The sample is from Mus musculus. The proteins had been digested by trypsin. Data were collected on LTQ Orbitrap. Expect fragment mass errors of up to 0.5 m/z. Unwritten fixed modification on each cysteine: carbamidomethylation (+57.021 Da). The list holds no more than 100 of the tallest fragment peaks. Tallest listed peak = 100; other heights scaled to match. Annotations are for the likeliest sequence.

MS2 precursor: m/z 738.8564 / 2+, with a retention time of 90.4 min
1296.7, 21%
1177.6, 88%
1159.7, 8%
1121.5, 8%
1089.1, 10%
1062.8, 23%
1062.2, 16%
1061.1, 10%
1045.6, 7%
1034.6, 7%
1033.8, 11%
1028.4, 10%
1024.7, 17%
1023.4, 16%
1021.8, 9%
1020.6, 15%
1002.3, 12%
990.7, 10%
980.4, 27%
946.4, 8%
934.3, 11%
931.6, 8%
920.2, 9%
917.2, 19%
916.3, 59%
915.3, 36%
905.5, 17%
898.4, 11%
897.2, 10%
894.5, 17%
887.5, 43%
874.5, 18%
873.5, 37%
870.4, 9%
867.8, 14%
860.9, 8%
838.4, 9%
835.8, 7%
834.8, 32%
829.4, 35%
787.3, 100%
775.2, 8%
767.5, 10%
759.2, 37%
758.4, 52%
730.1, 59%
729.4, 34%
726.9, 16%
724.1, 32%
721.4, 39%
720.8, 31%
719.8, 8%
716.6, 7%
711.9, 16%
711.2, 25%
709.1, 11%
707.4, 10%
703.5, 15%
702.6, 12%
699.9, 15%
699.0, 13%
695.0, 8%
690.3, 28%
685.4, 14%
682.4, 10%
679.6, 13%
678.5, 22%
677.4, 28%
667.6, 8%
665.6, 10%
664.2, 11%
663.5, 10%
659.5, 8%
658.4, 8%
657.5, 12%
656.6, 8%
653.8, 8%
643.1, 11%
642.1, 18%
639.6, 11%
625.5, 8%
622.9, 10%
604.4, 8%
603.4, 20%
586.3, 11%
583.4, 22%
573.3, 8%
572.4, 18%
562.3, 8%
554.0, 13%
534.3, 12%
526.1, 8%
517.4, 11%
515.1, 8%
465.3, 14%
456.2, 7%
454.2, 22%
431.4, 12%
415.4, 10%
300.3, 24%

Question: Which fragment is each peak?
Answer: 454.2 y3+ +CIR(+6), 583.4 y4+ +E, 787.3 y6+ +GF, 915.3 y7+ +Q, 1177.6 y9+ +DF, 682.4 y10++ +W, 300.3 b2+ +LW, 562.3 b4+ +DF, 690.3 b5+ +Q, 894.5 b7+ +GF, 1023.4 b8+ +E, 1296.7 b10+ +CI, 1045.6 y8-NH3+, 1159.7 y9-H2O+, 534.3 a4+, 730.1 prec-H2O++

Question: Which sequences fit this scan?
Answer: LWDFQGFECIR(+6), probability 99%

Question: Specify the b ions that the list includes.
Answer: b2, b4, b5, b7, b8 and b10.

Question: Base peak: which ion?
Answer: What appears at m/z 787.3 is y6+, namely the last 6 residues (GFECIR), charge 1+.

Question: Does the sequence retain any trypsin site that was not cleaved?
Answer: No.